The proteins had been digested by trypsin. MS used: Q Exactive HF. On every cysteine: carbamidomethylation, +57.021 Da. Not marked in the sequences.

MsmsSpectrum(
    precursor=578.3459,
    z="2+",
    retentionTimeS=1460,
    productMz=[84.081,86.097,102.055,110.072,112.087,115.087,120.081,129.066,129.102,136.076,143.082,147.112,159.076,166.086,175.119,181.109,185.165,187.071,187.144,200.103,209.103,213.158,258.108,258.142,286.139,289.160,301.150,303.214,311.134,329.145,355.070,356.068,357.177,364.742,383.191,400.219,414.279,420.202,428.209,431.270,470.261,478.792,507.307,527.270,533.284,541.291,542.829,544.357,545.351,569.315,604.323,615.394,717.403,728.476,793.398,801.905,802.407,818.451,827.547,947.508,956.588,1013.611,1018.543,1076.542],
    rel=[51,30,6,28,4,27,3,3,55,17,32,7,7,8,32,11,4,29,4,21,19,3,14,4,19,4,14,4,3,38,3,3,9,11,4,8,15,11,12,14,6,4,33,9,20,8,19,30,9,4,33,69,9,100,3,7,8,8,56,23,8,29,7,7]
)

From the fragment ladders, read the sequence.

The precursor m/z of 578.3459 at charge 2+ translates to a neutral mass of 1154.677 Da.

y ladder (C-terminus first), start = water + proton (19.018):
y1 175.119: +156.101 = R
y2 303.214: +128.095 = K
y3 431.270: +128.056 = Q
y4 544.357: +113.087 = L/I
y5 615.394: +71.037 = A
y6 728.476: +113.082 = L/I
y7 827.547: +99.071 = V
y8 956.588: +129.041 = E
y9 1013.611: +57.023 = G
Beyond the last y ion, up to the whole peptide (MH+): 142.07 = a mass that would fit A + A

The b series is read from the N-terminus and starts from a proton (1.007):
b2 143.082: +142.075 = a mass that would fit A + A
b3 200.103: +57.021 = G
b4 329.145: +129.042 = E
b5 428.209: +99.064 = V
b6 541.291: +113.082 = L/I

What the steps support is [142.075 Da]GEVLALQKR; they leave the rest open. Each L may be isoleucine.

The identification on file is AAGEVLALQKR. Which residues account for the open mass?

142.075: AA, 142.074 by calculation
Its calculated mass is 1154.677 Da, and the precursor gives 1154.677.

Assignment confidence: very high, 99%
Labelled peaks: 728.48 is y6; 615.39 is y5; 827.55 is y7; 84.08 is Imm-K-NH3; 329.15 is b4; 507.31 is y9 2+; 143.08 is b2; 175.12 is y1; 86.10 is Imm-L/I; 544.36 is y4; 187.07 is GE internal; 1013.61 is y9; 115.09 is a2; 200.10 is b3; 286.14 is GEV internal; 542.83 is y10 2+; 414.28 is y7 2+; 258.11 is AGE internal; 301.15 is a4; 431.27 is y3; 428.21 is b5; 364.74 is y6 2+; 357.18 is AGEV internal; 956.59 is y8; 400.22 is a5; 541.29 is b6; 159.08 is GE-CO internal; 102.06 is Imm-E; 185.17 is VL-CO internal; 478.79 is y8 2+; 112.09 is Imm-R-NH3; 303.21 is y2; 129.07 is AG internal; 311.13 is b4-H2O; 213.16 is VL internal